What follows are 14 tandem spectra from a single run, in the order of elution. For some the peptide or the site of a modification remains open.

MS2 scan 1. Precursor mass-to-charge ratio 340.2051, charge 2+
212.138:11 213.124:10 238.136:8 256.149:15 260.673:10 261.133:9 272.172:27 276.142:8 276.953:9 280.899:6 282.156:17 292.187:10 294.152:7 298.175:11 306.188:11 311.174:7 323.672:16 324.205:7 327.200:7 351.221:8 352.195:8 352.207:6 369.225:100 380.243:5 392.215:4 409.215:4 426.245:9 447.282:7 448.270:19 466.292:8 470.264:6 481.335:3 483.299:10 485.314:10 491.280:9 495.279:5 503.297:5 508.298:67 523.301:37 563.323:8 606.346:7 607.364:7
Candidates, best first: not identified

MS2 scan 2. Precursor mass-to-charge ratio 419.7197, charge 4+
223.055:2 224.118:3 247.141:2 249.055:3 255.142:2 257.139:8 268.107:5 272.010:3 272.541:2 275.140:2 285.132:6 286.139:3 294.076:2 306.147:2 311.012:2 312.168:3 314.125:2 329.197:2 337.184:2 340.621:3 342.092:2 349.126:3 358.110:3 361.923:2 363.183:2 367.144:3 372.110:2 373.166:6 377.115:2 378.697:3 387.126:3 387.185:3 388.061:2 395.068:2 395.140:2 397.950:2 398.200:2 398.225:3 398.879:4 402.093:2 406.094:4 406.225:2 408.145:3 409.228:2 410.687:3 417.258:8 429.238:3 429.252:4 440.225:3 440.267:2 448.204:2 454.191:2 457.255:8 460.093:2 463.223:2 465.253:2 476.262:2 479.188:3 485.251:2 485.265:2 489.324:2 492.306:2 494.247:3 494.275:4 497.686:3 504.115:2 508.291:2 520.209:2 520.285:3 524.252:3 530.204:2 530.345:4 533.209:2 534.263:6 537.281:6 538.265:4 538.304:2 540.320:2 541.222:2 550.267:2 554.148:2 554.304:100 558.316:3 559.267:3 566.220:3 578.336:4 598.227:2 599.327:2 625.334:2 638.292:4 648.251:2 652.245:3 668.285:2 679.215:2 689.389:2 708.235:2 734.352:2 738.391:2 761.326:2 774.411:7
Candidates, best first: no reliable match

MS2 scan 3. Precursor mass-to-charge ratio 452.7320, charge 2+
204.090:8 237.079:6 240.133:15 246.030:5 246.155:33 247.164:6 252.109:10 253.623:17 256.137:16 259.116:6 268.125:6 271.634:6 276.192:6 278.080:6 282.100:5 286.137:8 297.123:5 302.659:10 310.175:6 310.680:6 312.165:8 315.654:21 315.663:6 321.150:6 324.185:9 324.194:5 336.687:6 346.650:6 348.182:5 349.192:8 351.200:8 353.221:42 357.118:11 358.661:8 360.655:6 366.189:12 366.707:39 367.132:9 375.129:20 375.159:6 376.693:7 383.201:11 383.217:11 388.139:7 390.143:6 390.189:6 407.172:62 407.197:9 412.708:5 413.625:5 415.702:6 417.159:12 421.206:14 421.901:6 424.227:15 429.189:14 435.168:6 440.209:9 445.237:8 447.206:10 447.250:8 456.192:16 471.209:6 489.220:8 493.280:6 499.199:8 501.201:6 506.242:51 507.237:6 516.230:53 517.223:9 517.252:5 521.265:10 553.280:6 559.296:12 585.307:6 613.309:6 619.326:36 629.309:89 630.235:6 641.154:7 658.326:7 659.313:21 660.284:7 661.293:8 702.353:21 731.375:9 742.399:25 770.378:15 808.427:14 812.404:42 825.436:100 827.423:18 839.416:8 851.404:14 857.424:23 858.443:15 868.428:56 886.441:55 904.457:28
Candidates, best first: unidentified

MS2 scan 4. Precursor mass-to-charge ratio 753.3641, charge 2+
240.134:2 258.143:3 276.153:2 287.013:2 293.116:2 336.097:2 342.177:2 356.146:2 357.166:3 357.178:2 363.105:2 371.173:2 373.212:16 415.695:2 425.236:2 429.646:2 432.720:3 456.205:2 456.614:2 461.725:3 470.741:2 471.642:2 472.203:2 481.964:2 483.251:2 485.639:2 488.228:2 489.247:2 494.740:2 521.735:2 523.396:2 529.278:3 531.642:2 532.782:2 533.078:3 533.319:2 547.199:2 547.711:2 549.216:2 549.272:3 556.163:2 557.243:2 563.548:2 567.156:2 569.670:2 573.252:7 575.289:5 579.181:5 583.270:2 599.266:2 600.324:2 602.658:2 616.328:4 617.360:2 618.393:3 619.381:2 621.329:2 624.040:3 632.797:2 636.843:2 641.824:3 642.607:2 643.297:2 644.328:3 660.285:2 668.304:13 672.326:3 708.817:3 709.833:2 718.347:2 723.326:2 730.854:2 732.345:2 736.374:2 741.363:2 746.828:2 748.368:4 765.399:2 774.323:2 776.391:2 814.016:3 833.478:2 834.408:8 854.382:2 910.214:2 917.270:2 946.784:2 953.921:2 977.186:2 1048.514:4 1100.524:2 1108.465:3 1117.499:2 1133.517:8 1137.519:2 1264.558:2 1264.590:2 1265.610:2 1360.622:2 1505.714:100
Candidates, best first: unknown

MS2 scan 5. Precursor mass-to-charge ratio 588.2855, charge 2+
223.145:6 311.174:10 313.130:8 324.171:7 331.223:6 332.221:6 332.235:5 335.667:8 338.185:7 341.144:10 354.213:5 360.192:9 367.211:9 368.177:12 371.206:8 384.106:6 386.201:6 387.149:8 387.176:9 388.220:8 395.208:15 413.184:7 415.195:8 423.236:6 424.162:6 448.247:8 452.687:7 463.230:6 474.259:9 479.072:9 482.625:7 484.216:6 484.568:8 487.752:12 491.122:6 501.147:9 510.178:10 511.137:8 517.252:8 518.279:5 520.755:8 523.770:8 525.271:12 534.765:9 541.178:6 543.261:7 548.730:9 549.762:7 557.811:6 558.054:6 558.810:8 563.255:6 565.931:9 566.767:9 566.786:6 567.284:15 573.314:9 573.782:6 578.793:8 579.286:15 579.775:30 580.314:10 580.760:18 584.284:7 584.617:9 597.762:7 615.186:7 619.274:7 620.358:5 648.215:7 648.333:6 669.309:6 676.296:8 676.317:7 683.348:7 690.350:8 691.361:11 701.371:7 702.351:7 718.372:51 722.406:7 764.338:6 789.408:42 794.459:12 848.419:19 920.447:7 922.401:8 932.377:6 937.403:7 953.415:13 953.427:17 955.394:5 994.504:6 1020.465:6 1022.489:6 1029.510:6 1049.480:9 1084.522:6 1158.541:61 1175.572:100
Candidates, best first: unidentified

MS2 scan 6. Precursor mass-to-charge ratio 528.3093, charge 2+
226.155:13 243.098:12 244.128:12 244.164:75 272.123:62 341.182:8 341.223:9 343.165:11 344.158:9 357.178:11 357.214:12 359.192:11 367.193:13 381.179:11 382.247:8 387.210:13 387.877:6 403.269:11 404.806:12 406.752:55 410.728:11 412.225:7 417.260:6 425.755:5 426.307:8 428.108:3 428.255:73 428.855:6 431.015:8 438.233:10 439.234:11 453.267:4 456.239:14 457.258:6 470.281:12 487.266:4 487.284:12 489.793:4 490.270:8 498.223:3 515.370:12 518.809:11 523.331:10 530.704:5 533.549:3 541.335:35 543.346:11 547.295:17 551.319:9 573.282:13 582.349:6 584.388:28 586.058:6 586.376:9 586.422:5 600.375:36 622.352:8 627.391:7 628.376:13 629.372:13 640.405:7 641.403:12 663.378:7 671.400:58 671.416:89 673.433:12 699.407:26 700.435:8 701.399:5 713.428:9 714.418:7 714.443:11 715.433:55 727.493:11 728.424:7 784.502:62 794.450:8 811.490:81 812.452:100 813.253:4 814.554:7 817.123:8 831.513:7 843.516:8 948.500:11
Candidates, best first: not identified

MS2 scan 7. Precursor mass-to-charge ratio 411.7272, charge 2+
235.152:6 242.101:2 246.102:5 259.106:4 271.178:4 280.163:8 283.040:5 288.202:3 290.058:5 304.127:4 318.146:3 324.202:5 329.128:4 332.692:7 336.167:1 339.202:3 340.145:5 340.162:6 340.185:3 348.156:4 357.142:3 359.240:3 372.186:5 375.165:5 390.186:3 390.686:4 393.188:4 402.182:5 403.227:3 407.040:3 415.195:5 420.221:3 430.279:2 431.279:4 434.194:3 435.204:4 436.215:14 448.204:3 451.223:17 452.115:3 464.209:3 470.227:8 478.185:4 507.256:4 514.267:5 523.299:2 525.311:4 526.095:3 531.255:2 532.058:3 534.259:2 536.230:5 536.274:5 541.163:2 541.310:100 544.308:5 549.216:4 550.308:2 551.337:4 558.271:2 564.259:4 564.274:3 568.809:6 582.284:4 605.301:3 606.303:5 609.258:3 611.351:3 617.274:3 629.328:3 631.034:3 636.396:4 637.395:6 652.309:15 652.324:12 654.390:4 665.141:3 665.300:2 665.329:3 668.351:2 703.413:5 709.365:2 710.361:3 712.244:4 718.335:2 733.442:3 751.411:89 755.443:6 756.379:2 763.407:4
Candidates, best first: unidentified

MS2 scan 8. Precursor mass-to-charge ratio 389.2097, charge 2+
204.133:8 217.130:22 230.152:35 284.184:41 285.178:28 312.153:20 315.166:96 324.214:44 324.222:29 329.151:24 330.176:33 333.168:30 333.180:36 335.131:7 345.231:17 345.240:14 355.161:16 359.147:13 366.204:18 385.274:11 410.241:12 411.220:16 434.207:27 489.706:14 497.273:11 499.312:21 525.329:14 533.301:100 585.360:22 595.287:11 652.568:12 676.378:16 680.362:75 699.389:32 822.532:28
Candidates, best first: no reliable match

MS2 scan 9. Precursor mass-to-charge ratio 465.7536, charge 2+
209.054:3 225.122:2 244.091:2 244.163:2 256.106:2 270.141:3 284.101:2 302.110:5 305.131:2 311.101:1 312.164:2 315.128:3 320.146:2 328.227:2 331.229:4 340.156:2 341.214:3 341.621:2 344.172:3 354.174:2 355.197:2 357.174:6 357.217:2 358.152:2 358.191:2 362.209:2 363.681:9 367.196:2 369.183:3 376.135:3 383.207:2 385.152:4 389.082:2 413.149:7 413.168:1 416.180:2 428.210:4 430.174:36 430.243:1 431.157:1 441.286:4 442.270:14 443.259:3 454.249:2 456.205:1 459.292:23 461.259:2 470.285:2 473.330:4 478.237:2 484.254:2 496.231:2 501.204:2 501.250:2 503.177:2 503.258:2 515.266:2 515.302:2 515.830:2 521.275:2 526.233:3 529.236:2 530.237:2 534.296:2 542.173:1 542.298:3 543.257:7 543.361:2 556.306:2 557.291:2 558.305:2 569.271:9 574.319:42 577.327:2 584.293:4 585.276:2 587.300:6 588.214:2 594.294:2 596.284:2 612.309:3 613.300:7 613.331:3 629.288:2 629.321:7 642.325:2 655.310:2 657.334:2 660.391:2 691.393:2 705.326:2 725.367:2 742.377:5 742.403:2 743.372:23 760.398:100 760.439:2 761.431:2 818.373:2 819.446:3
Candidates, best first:
1. AVWDQLAK | 95%
Modifications: none | Matched intensity: 54% | Source protein: Molybdopterin-guanine dinucleotide biosynthesis protein A (CCNA_02098, A0A0H3C9I1) | Taxon: Caulobacter vibrioides
Fragment ions: 760.398 = y6, 574.319 = y5, 430.174 = internal WDQ, 743.372 = y6-NH3, 459.292 = y4, 442.270 = y4-NH3, 543.257 = internal WDQL, 357.174 = internal DQL, 428.210 = internal DQLA, 556.306 = y5-H2O, 244.091 = internal DQ, 529.236 = internal VWDQ, 557.291 = y5-NH3

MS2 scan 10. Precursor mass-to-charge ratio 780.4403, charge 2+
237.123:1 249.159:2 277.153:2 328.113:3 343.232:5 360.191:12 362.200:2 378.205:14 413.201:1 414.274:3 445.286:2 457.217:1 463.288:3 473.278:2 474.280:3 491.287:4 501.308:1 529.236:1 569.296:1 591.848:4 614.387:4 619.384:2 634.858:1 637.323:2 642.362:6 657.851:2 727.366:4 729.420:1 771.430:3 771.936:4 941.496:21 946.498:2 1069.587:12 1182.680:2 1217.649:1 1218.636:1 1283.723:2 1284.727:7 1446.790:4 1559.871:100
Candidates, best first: no peptide assigned

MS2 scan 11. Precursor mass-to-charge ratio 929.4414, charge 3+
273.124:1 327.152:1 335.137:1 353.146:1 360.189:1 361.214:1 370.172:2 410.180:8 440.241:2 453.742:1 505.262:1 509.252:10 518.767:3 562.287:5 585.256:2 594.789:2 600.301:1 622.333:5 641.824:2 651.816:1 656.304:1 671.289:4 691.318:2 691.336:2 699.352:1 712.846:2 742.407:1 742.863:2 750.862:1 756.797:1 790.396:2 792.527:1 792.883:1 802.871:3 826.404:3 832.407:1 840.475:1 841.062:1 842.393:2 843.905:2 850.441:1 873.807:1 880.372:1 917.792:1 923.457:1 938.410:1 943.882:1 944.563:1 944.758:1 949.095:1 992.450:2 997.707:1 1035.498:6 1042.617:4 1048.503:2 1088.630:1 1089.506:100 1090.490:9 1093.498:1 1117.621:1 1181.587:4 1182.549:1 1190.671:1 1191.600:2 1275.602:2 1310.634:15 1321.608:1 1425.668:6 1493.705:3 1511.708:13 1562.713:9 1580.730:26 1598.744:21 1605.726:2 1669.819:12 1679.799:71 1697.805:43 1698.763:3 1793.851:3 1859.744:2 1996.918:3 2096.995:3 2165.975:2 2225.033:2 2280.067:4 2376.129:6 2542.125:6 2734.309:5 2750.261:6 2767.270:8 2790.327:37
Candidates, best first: no peptide assigned

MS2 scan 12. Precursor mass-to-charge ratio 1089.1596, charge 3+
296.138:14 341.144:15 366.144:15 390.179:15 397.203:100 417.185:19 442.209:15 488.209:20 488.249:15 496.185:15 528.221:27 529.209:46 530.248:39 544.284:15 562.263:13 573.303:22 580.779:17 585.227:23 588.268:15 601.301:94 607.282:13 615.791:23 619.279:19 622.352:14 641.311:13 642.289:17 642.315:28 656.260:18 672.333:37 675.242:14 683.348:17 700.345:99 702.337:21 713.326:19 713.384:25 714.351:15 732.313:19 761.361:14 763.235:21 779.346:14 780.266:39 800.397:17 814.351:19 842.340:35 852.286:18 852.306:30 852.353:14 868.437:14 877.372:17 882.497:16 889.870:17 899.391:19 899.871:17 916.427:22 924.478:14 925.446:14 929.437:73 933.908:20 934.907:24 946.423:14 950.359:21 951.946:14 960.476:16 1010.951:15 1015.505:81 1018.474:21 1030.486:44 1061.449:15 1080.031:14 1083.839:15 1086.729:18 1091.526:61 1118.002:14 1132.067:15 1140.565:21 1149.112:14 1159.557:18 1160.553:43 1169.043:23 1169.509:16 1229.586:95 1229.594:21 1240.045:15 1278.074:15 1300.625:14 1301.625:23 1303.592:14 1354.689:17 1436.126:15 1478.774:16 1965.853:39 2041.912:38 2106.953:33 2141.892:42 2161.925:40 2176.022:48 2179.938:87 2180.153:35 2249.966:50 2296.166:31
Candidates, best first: not identified
Seems to contain ions of: AIPC[+57.0215]AQAGFVGGGC[+57.0215]TMTDAVAAQTEQAGFYSK, 3+, precursor 1088.83. Ions: 442.209 = b4, 601.301 = y5, 641.311 = b6, 672.333 = y6, 800.397 = y7, 929.437 = y8, 1015.505 = b10, 1030.486 = y9, 1229.586 = y11, 1300.625 = y12, 2106.953 = b22, 2249.966 = y22

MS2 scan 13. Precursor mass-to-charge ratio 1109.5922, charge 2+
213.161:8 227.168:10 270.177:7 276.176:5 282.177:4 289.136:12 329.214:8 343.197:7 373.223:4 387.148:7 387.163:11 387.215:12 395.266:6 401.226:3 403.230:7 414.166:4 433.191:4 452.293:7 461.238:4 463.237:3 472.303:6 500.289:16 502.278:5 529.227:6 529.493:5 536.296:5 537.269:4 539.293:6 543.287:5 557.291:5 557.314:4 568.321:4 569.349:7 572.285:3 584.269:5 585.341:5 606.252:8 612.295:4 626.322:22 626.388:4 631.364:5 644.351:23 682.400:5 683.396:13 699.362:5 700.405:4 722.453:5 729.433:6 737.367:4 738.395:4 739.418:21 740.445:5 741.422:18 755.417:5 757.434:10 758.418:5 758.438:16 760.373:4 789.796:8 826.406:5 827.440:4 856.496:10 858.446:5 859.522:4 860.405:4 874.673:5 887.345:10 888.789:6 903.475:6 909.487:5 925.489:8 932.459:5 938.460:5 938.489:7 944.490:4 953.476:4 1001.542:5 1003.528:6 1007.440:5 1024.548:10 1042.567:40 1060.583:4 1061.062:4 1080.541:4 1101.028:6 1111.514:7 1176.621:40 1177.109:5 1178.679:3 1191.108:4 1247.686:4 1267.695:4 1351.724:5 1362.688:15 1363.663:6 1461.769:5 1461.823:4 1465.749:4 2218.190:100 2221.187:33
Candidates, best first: unassigned

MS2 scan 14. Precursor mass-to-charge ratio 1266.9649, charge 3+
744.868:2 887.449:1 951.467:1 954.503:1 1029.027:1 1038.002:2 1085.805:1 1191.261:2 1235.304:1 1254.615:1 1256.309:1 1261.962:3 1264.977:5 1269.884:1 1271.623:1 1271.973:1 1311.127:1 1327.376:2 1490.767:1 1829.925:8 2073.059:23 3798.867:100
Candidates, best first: unassigned

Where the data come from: The sample under study is from Caulobacter vibrioides NA1000. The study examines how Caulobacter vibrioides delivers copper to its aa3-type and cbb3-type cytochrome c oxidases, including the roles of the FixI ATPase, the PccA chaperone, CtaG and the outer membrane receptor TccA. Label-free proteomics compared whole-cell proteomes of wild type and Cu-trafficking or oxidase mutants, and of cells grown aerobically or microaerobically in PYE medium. Conditions of this sample: strain: NA1000; material: whole cells. The proteins were cleaved with trypsin. Recorded on timsTOF Pro.